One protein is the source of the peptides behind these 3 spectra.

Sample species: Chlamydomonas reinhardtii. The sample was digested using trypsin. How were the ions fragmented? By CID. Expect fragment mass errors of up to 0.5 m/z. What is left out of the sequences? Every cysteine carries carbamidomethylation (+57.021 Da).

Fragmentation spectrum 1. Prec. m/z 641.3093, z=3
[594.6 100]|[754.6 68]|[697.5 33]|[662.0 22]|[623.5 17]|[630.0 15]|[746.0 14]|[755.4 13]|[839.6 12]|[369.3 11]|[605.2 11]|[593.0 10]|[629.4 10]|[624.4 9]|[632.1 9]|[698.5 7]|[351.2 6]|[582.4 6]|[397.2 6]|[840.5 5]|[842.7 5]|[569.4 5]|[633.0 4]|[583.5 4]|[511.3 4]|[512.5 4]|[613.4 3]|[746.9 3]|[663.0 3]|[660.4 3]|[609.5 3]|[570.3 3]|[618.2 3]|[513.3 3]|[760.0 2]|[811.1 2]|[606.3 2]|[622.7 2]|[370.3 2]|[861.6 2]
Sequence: EDGINANALHGGLNQNER (near certain)
Fragment assignments:
754.6 y14^2
697.5 y13^2
662.0 y12^2
839.6 y16^2
605.2 y11^2
632.1 b13^2
397.2 b4-18
569.4 y10^2
511.3 b5-18
660.4 y5
811.1 y15^2

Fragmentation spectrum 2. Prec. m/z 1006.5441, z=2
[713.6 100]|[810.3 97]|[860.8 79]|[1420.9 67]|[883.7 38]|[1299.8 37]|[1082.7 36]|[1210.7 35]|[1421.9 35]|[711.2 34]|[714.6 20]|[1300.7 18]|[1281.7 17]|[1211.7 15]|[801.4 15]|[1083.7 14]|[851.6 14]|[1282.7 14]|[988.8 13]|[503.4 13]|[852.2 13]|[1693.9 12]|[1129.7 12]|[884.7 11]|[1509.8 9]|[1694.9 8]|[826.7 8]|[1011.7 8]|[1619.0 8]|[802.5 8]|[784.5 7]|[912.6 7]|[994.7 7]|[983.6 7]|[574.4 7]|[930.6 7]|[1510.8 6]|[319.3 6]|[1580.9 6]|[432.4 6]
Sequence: YETPTPIQAQGLPIALSGR (near certain)
Fragment assignments:
713.6 y7
810.3 y16^2
860.8 y17^2
1420.9 y14
883.7 y9
1299.8 b12
1082.7 y11
1210.7 y12
1421.9 y14 isotope
711.2 y14^2
714.6 y7 isotope
1300.7 b12 isotope
1281.7 b12-18
1211.7 y12 isotope
1083.7 y11 isotope
851.6 y17-18^2
503.4 y5
1693.9 b16
1129.7 b10
884.7 y9 isotope
1509.8 b14
1694.9 b16 isotope
826.7 y8
1011.7 y10
1619.0 y16
802.5 b7
784.5 b7-18
912.6 b8-18
994.7 y10-17
983.6 b9-18
574.4 b5-18
930.6 b8
1510.8 b14 isotope
319.3 y3
1580.9 b15
432.4 y4

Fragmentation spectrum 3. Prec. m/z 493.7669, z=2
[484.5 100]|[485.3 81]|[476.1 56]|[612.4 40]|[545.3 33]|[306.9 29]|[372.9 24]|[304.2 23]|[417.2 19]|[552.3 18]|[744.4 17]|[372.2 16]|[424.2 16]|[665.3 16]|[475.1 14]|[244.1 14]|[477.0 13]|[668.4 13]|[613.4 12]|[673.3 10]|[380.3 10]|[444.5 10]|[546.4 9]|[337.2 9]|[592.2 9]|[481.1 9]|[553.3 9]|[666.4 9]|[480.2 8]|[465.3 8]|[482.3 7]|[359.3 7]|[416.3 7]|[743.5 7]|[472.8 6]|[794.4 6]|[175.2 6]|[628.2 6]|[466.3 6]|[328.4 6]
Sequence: ELAQQIER (near certain)
Fragment assignments:
484.5 prec-18^2
545.3 y4
372.9 y6^2
304.2 y2
417.2 y3
552.3 b5-18
744.4 y6
424.2 b4-18
665.3 b6-18
673.3 y5
546.4 y4 isotope
337.2 y5^2
553.3 b5-18 isotope
794.4 b7-18
175.2 y1
328.4 y5-18^2

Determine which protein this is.
RNA helicase (CHLRE_03g158750v5, A0A2K3DW82).

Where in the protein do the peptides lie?
YETPTPIQAQGLPIALSGR (141-159), ELAQQIER (205-212), EDGINANALHGGLNQNER (397-414).

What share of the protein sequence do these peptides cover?
The sequence coverage is 45 of 570 residues, equal to 8%.